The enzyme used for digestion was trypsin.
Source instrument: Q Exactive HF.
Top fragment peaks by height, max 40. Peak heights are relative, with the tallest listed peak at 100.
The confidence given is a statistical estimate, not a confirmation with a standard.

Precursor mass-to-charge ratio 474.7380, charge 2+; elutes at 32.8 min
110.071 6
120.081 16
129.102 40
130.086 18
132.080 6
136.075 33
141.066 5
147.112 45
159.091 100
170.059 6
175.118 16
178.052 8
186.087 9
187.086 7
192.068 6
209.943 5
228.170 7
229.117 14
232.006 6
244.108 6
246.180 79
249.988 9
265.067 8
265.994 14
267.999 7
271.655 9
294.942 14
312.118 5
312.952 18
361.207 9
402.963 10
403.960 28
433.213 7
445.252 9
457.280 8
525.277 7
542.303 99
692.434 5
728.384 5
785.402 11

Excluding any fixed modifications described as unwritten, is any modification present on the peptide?
No, nothing to report.

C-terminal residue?
It is arginine (R).

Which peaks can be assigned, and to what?
* 175.118 = y1
* 445.252 = y4
* 542.303 = y5
* 271.655 = y5^2+
* 728.384 = y6
* 785.402 = y7
* 525.277 = y5-NH3
* 244.108 = GW internal
* 136.075 = immonium Y
* 159.091 = immonium W

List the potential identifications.
YGWPGNVR - 0.99

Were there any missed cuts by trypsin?
No, none.

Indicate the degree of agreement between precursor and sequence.
The computed m/z is 474.7380; the error is therefore +0.1 ppm.

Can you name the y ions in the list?
y1, y4, y5, y6 and y7.